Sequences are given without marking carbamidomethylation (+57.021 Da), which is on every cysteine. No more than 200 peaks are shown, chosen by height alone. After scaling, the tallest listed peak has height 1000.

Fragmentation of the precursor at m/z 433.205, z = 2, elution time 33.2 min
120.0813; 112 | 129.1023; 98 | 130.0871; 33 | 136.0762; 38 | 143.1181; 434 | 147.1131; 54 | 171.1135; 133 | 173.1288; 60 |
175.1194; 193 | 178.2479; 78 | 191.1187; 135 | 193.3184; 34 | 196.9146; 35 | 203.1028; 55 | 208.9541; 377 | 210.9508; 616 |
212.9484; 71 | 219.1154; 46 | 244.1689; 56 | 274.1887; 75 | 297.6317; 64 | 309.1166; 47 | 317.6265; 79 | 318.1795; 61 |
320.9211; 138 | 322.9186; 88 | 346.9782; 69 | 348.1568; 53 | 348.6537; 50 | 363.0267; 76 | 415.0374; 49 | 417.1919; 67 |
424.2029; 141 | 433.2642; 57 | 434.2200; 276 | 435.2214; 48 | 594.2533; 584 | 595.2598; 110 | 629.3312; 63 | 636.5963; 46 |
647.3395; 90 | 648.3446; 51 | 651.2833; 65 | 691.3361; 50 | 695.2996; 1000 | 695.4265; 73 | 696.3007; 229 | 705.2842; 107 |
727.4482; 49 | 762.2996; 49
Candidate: GLTCCVR (75%)
Peak annotations: 695.2996 -> y5 | 594.2533 -> y4 | 143.1181 -> a2 | 696.3007 -> y5 M+1 | 175.1194 -> y1 | 424.2029 -> parent-H2O++ | 171.1135 -> b2 | 595.2598 -> y4 M+1 | 274.1887 -> y2 | 417.1919 -> y3-NH3 | 297.6317 -> y4++ | 244.1689 -> a3 | 348.1568 -> y5++

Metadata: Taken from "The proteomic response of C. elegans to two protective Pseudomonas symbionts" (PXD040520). Species of origin: Caenorhabditis elegans. Experimental condition: material: whole body; genotype: wild type; treatment: Escherichia coli OP50 (control); time: 12 h post L4 (young adult); medium: peptone-free medium plates. For digestion, trypsin was used. Run on Orbitrap Fusion Lumos, fragmented with HCD.